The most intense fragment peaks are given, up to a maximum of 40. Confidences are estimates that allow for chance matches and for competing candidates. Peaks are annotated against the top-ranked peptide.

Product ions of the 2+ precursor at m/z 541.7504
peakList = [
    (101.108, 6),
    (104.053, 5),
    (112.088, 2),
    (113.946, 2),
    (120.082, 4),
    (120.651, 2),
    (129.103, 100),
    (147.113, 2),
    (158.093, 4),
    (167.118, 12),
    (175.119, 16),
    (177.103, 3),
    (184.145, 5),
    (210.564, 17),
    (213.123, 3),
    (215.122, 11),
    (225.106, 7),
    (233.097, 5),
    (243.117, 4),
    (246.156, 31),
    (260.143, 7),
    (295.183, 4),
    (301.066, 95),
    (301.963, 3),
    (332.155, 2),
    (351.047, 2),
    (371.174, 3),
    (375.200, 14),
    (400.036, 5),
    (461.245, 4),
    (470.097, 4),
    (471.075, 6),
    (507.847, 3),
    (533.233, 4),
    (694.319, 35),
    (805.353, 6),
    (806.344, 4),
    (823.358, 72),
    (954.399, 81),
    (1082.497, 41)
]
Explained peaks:
101.11,a1
104.05,imm. M
112.09,imm. R-NH3
120.08,imm. F
158.09,y1-NH3
175.12,y1
243.12,b2-NH3
246.16,y2
260.14,b2
371.17,b3-H2O
375.20,y3
533.23,precursor-NH3++
694.32,y6
805.35,y7-H2O
823.36,y7
954.40,y8
1082.50,precursor
Leading candidate: KMEGFDEAR
Confidence: 99%
PTMs: none | Formula: C45H71N13O16S | Calculated monoisotopic mass: 1081.4862 Da | Bond coverage: 6 of 8 | Protein's organism: Bacillus subtilis

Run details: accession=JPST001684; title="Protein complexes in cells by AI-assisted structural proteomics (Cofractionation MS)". Sample source (organism): Bacillus subtilis subsp. subtilis str. 168. Digest: trypsin. The measurements were made on Q Exactive.